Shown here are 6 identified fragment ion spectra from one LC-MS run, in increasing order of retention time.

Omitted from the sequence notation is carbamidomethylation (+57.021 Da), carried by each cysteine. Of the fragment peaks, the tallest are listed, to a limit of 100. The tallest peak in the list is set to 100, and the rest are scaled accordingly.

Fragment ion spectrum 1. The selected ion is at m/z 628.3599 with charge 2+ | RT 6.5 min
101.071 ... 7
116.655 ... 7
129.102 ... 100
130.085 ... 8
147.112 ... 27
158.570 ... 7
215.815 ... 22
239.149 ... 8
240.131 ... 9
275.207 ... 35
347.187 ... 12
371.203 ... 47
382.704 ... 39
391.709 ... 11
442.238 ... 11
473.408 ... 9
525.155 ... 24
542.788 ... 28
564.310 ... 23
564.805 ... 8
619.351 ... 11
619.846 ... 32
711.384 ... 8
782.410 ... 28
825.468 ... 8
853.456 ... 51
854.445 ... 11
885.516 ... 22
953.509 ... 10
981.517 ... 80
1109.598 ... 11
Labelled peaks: imm Q at 101.071, y1-18 at 129.102, y1-17 at 130.085, y1 at 147.112, b2-17 at 239.149, internal APA at 240.131, y2 at 275.207, b7-18^2 at 347.187, b3 at 371.203, b8-18^2 at 382.704, b8^2 at 391.709, b4 at 442.238, parent-18^2 at 619.351, parent-17^2 at 619.846, b7 at 711.384, b8 at 782.410, b9 at 853.456, y9 at 885.516, a10 at 953.509, b10 at 981.517, b11 at 1109.598
Ranked matches: {"RVDAPATAAQKK": "very strong, 99%"}
Explained intensity: 79% | Backbone bonds with an ion: 7 of 11 | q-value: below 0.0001

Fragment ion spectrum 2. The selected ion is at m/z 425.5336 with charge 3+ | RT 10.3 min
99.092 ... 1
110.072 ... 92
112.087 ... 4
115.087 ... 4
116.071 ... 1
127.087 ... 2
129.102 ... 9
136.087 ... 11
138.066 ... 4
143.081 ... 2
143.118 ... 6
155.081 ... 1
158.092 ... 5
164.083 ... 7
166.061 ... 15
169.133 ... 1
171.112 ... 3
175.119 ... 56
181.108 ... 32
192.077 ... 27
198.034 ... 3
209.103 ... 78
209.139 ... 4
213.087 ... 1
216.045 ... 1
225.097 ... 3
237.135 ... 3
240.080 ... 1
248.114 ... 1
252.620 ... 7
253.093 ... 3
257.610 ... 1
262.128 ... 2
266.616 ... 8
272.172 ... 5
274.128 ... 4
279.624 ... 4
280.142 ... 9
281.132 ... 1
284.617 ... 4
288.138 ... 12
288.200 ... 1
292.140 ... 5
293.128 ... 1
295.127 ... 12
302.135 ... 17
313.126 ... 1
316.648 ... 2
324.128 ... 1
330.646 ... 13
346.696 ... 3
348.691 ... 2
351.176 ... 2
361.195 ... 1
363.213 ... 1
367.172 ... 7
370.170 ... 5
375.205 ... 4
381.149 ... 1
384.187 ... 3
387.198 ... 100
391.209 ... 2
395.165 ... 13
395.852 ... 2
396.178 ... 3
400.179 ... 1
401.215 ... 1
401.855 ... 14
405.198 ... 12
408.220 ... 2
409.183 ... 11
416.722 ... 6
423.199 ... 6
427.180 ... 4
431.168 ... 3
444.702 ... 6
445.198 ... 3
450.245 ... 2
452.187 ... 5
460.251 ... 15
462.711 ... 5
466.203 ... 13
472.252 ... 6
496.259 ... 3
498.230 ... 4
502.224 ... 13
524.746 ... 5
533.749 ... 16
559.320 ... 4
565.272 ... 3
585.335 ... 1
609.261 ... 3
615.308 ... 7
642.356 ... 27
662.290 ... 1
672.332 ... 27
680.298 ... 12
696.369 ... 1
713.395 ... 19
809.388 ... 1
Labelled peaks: imm H at 110.072, imm R-17 at 112.087, internal AA-28 at 115.087, internal AA at 143.081, internal GL-28 at 143.118, y1-17 at 158.092, internal GL at 171.112, y1 at 175.119, a2 at 181.108, b2 at 209.103, internal DP at 213.087, internal DH-28 at 225.097, internal DH at 253.093, b3-18 at 262.128, b3 at 280.142, b6-18^2 at 293.128, b6^2 at 302.135, internal ADH at 324.128, b7^2 at 330.646, b4 at 351.176, y3-17 at 370.170, internal ADHG at 381.149, y3 at 387.198, internal HAAD at 395.165, y11^3 at 401.855, y7^2 at 405.198, internal DHGL at 423.199, b9^2 at 444.702, y8^2 at 462.711, b5 at 466.203, y9^2 at 498.230, y4 at 502.224, y10-18^2 at 524.746, y10^2 at 533.749, y5 at 615.308, y6 at 672.332, y7 at 809.388
Ranked matches: {"AHAADHGLDPDR": "very strong, 99%"}
Explained intensity: 64% | Backbone bonds with an ion: 10 of 11 | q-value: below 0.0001

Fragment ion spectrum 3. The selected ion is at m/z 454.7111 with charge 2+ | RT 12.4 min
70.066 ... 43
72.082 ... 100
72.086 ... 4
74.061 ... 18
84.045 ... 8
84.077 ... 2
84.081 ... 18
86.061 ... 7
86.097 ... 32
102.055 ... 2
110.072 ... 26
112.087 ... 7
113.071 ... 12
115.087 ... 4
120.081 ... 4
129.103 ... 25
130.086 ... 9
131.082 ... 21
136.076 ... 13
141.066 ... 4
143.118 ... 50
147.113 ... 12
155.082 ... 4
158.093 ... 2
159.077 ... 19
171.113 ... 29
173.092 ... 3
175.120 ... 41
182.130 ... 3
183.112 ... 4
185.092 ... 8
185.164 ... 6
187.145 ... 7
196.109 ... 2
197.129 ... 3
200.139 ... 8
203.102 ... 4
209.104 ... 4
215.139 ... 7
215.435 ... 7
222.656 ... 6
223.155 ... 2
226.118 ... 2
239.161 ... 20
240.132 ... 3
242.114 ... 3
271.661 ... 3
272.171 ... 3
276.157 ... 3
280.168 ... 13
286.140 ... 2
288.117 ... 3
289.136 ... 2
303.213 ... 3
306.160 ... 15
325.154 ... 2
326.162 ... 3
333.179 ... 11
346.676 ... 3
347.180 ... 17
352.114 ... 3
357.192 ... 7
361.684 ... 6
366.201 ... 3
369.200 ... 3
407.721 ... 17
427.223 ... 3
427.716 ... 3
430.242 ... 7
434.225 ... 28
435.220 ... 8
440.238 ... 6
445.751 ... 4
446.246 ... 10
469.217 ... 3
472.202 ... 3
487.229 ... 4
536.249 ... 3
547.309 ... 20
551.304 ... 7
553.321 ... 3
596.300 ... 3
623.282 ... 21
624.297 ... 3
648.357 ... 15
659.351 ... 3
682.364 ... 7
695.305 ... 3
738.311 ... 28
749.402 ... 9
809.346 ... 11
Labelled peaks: imm V at 72.082, imm T at 74.061, imm E-18 at 84.045, imm E at 102.055, imm R-17 at 112.087, a2 at 143.118, y1-17 at 158.093, b2 at 171.113, y1 at 175.120, b3 at 286.140, y2-17 at 289.136, y2 at 306.160, y4 at 536.249, y5 at 623.282, y6 at 738.311, y7 at 809.346
Ranked matches: {"VADSTEMR": "very strong, 99%"}
Explained intensity: 36% | Backbone bonds with an ion: 6 of 7 | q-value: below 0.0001

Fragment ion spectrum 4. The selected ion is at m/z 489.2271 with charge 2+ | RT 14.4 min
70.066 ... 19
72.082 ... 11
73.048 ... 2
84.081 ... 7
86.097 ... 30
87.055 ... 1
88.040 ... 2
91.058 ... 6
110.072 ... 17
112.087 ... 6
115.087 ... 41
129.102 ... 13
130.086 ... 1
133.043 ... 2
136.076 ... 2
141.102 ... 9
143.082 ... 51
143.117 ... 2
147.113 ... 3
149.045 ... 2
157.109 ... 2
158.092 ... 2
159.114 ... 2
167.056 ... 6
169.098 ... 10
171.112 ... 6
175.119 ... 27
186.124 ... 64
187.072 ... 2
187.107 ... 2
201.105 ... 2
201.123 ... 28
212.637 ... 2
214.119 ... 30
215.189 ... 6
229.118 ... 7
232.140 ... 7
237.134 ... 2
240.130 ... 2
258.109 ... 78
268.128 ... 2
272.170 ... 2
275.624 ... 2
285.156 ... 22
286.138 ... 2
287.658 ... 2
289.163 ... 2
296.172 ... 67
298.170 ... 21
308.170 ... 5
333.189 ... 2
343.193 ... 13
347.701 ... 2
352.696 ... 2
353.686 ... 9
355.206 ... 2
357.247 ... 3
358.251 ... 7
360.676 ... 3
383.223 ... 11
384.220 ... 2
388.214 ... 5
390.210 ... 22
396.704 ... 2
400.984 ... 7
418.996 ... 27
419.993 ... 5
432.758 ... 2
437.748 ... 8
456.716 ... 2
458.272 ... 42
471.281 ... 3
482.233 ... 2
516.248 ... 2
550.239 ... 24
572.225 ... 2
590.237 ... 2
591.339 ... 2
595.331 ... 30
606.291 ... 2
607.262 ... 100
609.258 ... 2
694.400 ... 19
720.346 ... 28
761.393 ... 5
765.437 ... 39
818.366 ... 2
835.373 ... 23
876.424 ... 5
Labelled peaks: imm L/I at 86.097, imm D at 88.040, imm R-17 at 112.087, a2 at 115.087, imm C(cam) at 133.043, b2 at 143.082, y1-18 at 157.109, y1-17 at 158.092, y1 at 175.119, y2 at 232.140, b3 at 258.109, y5^2 at 275.624, internal DLG at 286.138, y3 at 333.189, y7^2 at 360.676, y4 at 390.210, y5 at 550.239, y6-17 at 590.237, y6 at 607.262, y7 at 720.346, y8 at 835.373
Ranked matches: {"AADLGCGTGR": "very strong, 99%"}
Explained intensity: 41% | Backbone bonds with an ion: 8 of 9 | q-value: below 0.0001

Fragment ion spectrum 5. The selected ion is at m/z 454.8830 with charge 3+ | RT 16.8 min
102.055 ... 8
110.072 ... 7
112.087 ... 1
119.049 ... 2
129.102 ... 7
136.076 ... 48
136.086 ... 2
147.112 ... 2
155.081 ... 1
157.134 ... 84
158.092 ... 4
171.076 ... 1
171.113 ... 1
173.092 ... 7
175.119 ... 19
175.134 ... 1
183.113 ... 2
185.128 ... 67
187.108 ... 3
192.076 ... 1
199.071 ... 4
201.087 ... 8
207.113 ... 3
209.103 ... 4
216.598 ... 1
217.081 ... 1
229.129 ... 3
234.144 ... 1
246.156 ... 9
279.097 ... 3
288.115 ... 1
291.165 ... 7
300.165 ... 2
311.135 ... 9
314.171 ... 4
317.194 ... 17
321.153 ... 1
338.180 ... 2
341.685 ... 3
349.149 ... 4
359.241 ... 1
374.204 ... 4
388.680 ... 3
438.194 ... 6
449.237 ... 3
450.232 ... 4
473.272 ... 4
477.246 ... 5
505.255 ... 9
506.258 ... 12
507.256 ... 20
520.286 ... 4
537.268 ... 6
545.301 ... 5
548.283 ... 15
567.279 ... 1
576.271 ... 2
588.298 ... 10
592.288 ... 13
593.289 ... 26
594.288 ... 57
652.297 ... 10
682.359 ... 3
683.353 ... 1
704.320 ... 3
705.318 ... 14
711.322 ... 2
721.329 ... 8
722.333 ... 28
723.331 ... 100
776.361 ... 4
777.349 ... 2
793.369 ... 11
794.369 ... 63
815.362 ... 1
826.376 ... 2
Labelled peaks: y1-18 at 129.102, imm Y at 136.076, y1 at 147.112, b2-17 at 183.113, y2 at 234.144, y3 at 291.165, y4-64 at 374.204, y4 at 438.194, y5-64 at 473.272, b5 at 477.246, a6 at 520.286, y5 at 537.268, b6 at 548.283, y6-64 at 588.298, y6 at 652.297, y7 at 815.362, b8 at 826.376
Ranked matches: {"KAYGGAYDVM[Oxidation]GSK": "strong, 90%"}
Explained intensity: 16% | Backbone bonds with an ion: 8 of 12 | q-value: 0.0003

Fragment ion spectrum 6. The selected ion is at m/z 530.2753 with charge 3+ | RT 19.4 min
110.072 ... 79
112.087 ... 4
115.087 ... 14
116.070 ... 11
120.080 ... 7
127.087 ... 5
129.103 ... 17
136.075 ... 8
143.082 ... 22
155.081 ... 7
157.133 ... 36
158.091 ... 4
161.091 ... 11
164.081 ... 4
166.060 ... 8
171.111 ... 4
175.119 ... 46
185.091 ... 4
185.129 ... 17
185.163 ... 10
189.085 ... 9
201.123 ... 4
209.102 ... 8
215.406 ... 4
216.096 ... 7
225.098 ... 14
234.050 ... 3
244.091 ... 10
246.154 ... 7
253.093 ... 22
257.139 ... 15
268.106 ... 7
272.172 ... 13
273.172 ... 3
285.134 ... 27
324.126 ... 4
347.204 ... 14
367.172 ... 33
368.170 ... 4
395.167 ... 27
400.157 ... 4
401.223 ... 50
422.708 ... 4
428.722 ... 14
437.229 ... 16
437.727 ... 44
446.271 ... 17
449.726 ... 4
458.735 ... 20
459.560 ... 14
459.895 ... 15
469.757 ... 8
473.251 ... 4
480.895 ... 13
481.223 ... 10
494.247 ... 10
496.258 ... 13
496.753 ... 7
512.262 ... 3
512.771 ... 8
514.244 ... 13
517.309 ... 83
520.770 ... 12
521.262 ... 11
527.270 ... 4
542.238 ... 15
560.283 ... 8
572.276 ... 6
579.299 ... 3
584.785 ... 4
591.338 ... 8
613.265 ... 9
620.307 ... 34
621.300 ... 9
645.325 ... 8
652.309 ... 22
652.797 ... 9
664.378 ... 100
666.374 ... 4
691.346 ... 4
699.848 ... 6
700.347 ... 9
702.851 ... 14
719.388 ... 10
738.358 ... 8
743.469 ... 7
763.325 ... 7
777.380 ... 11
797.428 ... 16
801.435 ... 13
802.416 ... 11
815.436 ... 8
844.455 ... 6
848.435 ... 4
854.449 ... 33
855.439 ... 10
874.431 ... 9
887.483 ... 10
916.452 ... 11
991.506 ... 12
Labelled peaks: imm H at 110.072, imm R-17 at 112.087, a2 at 157.133, y1-17 at 158.091, y1 at 175.119, b2 at 185.129, internal ADG at 244.091, y2 at 272.172, y10^2 at 496.258, y15^2 at 702.851, y8 at 797.428, y9 at 854.449, y10 at 991.506
Ranked matches: {"LADGAVAHGPATAGQPR": "strong, 90%"}
Explained intensity: 21% | Backbone bonds with an ion: 6 of 16 | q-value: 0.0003
Likely interfering peptide: AADHFAVTAR, charge 2, m/z 529.77; its peaks: b2 at 143.082, y3 at 347.204, b4 at 395.167, y4 at 446.271, y5 at 517.309, b5 at 542.238, y6 at 664.378, y7 at 801.435

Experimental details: This sample is of Frankia alni ACN14a origin. Sample details: strain: ACN14a. For digestion, trypsin was used. What were the spectra measured on? Q Exactive.